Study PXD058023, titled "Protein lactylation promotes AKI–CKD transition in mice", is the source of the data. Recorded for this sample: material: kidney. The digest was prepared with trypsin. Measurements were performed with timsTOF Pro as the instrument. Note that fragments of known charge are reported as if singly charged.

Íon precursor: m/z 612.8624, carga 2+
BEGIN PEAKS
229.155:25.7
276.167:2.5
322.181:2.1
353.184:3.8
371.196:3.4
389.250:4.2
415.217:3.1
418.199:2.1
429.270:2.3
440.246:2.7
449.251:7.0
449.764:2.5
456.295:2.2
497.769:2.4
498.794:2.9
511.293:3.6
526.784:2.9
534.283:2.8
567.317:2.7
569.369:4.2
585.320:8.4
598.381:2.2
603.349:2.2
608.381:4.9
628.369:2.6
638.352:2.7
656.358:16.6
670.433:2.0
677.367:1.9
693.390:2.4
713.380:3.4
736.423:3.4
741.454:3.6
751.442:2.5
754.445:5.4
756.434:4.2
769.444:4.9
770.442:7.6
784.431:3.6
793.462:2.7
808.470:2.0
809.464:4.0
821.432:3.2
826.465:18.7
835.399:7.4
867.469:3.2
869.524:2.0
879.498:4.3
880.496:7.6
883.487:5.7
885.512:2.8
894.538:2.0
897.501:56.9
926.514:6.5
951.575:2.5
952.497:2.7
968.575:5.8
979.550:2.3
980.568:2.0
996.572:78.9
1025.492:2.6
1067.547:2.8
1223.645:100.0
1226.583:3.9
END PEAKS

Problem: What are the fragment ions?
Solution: y2 at 229.155, y6 at 569.369, b3 at 371.196, b4 at 585.320, b5 at 656.358, b6 at 769.444, b7 at 826.465, b8 at 897.501, b8^2+ at 449.251, b9 at 996.572, b9^2+ at 498.794, b3-H2O at 353.184, b4-H2O at 567.317, b5-H2O at 638.352, b6-H2O at 751.442, b7-H2O at 808.470, b8-H2O at 879.498, b8-H2O^2+ at 440.246, b9-NH3 at 979.550, a5 at 628.369, a6 at 741.454, a9 at 968.575

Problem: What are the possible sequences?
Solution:
  ELQK[hydroxyisobutyryl]AIGAVPL	0.90

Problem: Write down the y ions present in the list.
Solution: y2 and y6.

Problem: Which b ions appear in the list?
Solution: b3, b4, b5, b6, b7, b8 and b9.

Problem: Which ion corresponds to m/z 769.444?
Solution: At m/z 769.444 the ion is b6, which denotes the first 6 residues (ELQKAI), charge 1+.